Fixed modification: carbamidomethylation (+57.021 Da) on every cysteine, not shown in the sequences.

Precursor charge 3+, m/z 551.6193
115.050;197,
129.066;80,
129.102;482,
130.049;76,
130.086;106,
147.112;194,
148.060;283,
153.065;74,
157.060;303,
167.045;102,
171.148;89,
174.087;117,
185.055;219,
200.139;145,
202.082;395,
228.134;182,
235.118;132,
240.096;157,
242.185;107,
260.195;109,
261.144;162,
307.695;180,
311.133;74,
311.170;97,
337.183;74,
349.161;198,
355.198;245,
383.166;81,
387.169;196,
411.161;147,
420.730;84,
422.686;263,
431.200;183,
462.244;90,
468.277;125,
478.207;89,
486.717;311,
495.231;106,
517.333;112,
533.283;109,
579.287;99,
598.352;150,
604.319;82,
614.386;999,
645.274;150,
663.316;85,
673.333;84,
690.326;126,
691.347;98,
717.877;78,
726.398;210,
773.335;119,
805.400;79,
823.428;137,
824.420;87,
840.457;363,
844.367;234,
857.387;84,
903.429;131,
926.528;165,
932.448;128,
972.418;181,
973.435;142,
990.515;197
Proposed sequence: SNPNHIAASM(ox)PGTVIK
Match confidence: 90%
Mods: oxidation on M10
Chemical formula: C70H117N21O23S
Calculated monoisotopic mass: 1651.8352 Da
Explained intensity: 44%
Source protein: Pyruvate carboxylase (BATR1942_05205, A0ABM5LVT0)
Protein's organism: Bacillus atrophaeus
Residues whose order the peaks leave open: S1-N2, P3-I6, S9-M10, G12-V14
Ion assignments: 147.11: y1; 260.20: y2; 517.33: y5; 614.39: y6; 307.70: y6^2; 990.52: y10; 726.40: y14^2; 202.08: b2; 663.32: b6; 805.40: b8; 129.10: y1-18; 130.09: y1-17; 242.19: y2-18; 926.53: y10-64; 717.88: y14-17^2; 185.06: b2-17; 174.09: a2; 349.16: internal PNH; 355.20: internal PGTV; 462.24: internal PNHI; 468.28: internal PGTVI; 533.28: internal PNHIA; 604.32: internal PNHIAA

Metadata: Organism: Bacillus atrophaeus ATCC 9372. Conditions of this sample: strain: ATCC 9372; material: spores; extract: SDS-PAGE single band, trypsin digest. Digestion was done with trypsin. Spectra from Q Exactive HF.